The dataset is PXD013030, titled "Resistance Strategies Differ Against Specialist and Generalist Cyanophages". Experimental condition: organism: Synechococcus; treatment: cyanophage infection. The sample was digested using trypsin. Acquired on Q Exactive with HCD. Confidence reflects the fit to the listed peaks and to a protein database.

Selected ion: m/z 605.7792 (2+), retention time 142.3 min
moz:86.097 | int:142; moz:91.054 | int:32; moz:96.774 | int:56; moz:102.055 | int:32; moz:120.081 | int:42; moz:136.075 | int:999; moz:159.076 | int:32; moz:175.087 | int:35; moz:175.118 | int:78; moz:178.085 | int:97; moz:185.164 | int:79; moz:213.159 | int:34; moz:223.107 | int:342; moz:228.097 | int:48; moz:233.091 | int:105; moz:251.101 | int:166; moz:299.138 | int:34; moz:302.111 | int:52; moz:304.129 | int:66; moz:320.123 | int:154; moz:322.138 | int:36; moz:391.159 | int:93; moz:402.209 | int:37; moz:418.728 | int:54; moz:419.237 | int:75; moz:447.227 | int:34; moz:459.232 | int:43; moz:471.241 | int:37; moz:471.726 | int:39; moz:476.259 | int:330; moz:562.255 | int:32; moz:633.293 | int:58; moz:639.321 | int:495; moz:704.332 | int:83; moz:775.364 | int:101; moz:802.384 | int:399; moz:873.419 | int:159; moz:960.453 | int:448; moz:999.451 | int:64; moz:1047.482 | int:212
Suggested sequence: YSSAYYGPFR
Reliability: 99%
Molecular formula: C58H75N13O16; Error: -1.3 ppm; Backbone bonds with an ion: 8 of 9; Precursor neutral mass: 1209.544 Da; Order taken from the database: P8-F9
Peaks accounted for: 120.081 imm F, 136.075 imm Y, 159.076 internal SA, 175.118 y1, 223.107 a2, 233.091 b2-H2O, 251.101 b2, 304.129 internal SAY-H2O, 320.123 b3-H2O, 322.138 internal SAY, 391.159 b4-H2O, 402.209 y3-NH3, 419.237 y3, 459.232 y4-NH3, 471.726 y8-H2O 2+, 476.259 y4, 639.321 y5, 802.384 y6, 873.419 y7, 960.453 y8, 1047.482 y9